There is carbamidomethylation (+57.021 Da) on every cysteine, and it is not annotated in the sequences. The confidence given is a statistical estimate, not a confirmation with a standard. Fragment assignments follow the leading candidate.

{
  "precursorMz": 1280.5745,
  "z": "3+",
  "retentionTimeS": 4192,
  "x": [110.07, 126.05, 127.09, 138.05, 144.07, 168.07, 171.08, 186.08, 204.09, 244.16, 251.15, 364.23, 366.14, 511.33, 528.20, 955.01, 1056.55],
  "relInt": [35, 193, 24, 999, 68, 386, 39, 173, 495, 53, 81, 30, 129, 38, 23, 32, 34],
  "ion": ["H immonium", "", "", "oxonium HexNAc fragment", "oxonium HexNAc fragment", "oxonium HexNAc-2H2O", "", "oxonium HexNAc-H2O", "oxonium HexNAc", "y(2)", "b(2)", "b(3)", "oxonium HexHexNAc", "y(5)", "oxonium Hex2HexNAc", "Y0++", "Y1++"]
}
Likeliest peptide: LHINYNNLTESVGPLPK, glycosylated (about 1931 Da of glycan, composition uncertain), probable

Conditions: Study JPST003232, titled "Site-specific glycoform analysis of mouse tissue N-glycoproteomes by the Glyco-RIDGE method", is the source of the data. The sample was obtained from Mus musculus. Conditions of this sample: material: stomach. Proteins were cut into peptides with trypsin. Run on LTQ Orbitrap Velos.